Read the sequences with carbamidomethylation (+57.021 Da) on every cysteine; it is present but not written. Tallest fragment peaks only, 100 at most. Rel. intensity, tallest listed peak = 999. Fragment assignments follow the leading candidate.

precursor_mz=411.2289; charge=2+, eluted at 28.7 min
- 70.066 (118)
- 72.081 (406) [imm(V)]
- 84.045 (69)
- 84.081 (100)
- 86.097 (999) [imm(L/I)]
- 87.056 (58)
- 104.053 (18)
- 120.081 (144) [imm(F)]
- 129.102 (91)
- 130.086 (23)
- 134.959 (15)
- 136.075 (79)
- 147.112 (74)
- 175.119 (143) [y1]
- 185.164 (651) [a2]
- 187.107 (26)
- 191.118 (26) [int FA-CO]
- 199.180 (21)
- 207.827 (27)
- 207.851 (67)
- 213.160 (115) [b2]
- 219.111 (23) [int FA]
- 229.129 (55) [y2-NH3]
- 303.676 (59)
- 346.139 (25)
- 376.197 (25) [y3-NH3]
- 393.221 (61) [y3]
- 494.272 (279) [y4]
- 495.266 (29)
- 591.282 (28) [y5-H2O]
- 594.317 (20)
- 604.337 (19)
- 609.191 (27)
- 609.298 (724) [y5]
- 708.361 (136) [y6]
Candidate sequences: {"LVDTFAR": "99%"}
Mods: none
Theoretical neutral mass: 820.4443 Da
Bonds covered: 5 of 6
Neutral mass: 820.443 Da

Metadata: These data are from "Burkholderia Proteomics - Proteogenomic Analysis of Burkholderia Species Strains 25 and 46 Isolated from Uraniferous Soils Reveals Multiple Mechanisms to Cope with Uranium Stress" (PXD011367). The analysed material came from Burkholderia sp. H5.7(2011). Recorded for this sample: strain: SRS-46; genome: SAMN08567954; material: cells; treatment: untreated (no uranium); dose: 0 µM uranium; time: 1 day; medium: 4 M medium with 0.04% yeast extract. The digesting enzyme was trypsin. Analysis was carried out on Q Exactive.